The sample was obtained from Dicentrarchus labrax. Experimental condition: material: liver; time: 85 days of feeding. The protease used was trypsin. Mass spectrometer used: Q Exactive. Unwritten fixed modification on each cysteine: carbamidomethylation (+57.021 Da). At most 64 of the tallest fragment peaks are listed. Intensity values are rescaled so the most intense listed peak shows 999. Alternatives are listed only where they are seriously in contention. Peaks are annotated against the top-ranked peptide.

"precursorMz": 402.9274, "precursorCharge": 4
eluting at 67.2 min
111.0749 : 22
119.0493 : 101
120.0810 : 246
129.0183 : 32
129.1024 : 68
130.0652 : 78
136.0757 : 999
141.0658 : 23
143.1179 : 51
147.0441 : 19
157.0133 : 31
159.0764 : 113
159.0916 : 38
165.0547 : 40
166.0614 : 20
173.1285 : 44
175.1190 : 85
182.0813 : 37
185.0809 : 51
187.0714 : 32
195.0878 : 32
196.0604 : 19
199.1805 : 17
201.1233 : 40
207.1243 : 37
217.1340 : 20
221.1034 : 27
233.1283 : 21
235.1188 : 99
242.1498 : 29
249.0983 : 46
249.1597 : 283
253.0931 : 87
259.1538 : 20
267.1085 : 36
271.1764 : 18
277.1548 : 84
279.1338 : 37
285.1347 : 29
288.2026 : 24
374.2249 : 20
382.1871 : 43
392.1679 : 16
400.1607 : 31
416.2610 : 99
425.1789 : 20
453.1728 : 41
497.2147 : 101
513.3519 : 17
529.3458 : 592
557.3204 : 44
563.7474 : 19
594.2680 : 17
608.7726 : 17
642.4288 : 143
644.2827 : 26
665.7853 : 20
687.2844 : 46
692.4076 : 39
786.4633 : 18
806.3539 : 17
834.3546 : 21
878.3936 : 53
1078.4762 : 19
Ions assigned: 182.0813 -> y1 +Y, 279.1338 -> y2 +P, 187.0714 -> b2 +DA, 453.1728 -> b4 +EH, 687.2844 -> b6 +PH, 834.3546 -> b7 +F, 1078.4762 -> b9 +PF, 665.7853 -> b11^2+ +HD, 159.0764 -> a2, 425.1789 -> a4, 806.3539 -> a7, 382.1871 -> int(PHF), 400.1607 -> int(FHD), 497.2147 -> int(PFHD), 594.2680 -> int(PFHDP), 120.0810 -> F immonium, 136.0757 -> Y immonium
Call: DAEHPHFPFHDPY
Estimated confidence: high, 99%
Close rivals: none
Modifications: none
Molecular formula: C76H93N19O21
Mass error: +0.7 ppm
Share of listed intensity explained: 40%
Cleavages seen: 7 of 12
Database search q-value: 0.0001
Source protein: alcohol dehydrogenase (NADP(+)) (akr1a1a, A0A8P4KB92)
Position in protein: 316-328
Species: Dicentrarchus labrax
Measured neutral mass: 1607.680 Da